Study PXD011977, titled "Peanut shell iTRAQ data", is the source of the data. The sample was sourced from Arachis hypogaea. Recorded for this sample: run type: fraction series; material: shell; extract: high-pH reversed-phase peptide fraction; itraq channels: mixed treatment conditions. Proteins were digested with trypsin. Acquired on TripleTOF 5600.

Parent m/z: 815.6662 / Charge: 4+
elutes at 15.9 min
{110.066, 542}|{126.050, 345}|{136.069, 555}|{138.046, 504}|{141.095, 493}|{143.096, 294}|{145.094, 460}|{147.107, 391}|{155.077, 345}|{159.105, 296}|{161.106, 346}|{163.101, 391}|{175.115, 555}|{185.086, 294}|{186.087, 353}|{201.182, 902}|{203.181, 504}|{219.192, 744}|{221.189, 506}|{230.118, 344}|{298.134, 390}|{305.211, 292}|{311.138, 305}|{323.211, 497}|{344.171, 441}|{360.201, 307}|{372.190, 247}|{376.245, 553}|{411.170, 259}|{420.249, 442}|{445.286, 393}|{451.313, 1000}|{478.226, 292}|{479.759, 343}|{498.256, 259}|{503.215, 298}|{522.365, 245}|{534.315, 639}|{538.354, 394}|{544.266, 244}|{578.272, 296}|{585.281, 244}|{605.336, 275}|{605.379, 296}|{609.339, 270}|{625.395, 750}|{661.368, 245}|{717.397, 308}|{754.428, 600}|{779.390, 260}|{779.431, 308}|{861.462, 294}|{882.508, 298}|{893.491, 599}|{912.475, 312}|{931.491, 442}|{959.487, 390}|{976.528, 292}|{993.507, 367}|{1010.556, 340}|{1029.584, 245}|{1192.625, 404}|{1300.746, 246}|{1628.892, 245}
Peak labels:
451.313,y1 +K(itraq8)
538.354,y2 +S
754.428,y4 +ES
1010.556,y6 +QQ
376.245,b1 +(itraq8)-A
534.315,b3 +SA
779.431,b6 +ASS
993.507,y6-NH3
Candidates, best first:
- (itraq8)-ASAASSNTESVSEANTQFYQQESSK(itraq8) (strong)
PTMs: an iTRAQ 8-plex tag on the N-terminus and an iTRAQ 8-plex tag on K25; Elemental formula: C122[13C]14H215N37[15N]2O53; Theoretical neutral mass: 3258.5738 Da; Share of listed intensity explained: 17%; Cleavages seen: 7 of 24; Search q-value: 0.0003; Neutral mass: 3258.636 Da